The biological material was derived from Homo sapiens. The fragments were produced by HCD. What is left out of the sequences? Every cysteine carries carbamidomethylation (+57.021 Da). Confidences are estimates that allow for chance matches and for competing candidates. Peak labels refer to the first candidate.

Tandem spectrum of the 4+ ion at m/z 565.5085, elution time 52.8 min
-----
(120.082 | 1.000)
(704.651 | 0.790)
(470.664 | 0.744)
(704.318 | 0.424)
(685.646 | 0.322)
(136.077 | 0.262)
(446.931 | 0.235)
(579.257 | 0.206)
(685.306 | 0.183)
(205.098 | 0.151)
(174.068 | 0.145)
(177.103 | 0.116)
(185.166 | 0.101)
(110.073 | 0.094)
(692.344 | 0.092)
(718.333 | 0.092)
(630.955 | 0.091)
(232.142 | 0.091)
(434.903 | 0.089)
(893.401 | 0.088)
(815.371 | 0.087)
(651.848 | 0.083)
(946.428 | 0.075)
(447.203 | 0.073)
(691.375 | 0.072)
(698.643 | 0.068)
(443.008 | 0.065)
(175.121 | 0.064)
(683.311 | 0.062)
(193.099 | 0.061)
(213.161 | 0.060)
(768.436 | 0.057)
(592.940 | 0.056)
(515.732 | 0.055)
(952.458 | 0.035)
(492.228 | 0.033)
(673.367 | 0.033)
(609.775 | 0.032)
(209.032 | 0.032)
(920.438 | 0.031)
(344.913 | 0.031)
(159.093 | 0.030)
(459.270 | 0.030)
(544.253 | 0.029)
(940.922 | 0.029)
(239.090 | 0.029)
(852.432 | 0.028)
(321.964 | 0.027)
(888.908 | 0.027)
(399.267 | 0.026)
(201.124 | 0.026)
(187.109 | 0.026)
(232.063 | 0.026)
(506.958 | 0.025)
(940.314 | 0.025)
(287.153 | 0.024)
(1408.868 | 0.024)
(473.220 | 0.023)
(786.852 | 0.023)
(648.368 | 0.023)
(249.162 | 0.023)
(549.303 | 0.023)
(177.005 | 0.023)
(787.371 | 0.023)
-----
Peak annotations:
| m/z | ion |
|---|---|
| 175.121 | y1 +R |
| 232.142 | y2 +G |
| 492.228 | y4 +ME |
| 579.257 | y5 +S |
| 692.344 | y6 +L |
| 787.371 | y12++ |
| 544.253 | y13+++ +G |
| 946.428 | y15++ +NF |
| 685.646 | y16+++ +Y |
| 704.651 | y17+++ +G |
| 205.098 | b2 +FG |
| 683.311 | b11++ |
| 940.922 | b15-H2O++ |
| 177.103 | a2 |
| 201.124 | internal LS |
| 110.073 | immonium H |
| 120.082 | immonium F |
| 136.077 | immonium Y |
| 159.093 | immonium W |
Best match: FGYNFGHYLEHW(+15.99)LSMEGR
Conf.: medium, 80%
Other contenders: -